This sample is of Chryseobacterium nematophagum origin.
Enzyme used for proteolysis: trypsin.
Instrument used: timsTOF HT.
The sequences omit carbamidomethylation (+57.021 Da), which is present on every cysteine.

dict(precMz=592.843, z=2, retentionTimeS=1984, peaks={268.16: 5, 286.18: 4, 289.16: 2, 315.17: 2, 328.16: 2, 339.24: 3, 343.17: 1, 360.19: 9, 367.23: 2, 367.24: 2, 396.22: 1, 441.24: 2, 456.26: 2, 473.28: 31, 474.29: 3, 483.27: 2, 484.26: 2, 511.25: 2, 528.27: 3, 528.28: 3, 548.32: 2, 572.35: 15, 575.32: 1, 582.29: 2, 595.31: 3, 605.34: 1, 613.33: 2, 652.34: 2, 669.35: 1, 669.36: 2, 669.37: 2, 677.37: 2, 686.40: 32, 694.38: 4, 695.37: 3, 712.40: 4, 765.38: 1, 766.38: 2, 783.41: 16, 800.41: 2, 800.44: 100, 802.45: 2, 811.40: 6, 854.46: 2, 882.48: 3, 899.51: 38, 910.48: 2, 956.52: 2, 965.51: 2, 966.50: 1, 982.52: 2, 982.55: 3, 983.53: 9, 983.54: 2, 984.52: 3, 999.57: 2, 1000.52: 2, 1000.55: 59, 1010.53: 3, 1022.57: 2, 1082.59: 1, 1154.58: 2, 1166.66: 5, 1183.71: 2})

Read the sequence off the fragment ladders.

Taking the precursor at m/z 592.843 with its charge of 2+, we get a neutral mass of 1183.671 Da.

Reading from the C-terminal end, the y series starts at water plus a proton (19.018):
y2 289.16: +270.14 = tentatively N + R, order unknown
y3 360.19: +71.03 = A
y4 473.28: +113.09 = L/I
y5 572.35: +99.07 = V
y6 686.40: +114.05 = N
y7 800.44: +114.04 = N
y8 899.51: +99.07 = V
y9 1000.55: +101.04 = T
How far from the last y ion to MH+? 184.13 = tentatively A + L/I, order unknown

In the b series, reading runs from the N-terminus and begins at a proton (1.007):
b? 286.18: +285.17 = residues left unassigned
b? 613.33: +327.15 = residues left unassigned
b? 712.40: +99.07 = V

These singly charged ions give only part of the sequence: [184.13]TVNNVLA[270.14]. L stands for leucine or isoleucine, which have the same mass.

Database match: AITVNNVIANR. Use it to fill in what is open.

AI accounts for the 184.13 gap (calc. 184.121).
NR accounts for the 270.14 gap (calc. 270.144).
Peptide mass: 1183.667 Da (calculated).

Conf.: 99%
Assignments:
268.16 → b3-H2O
286.18 → b3
289.16 → y2
315.17 → internal-TVN
328.16 → internal-VNN
343.17 → y3-NH3
360.19 → y3
367.23 → b4-H2O
456.26 → y4-NH3
473.28 → y4
548.32 → y10-H2O++
572.35 → y5
613.33 → b6
669.36 → y6-NH3
686.40 → y6
694.38 → b7-H2O
695.37 → b7-NH3
712.40 → b7
783.41 → y7-NH3
800.44 → y7
882.48 → y8-NH3
899.51 → y8
982.55 → y9-H2O
983.53 → y9-NH3
1000.55 → y9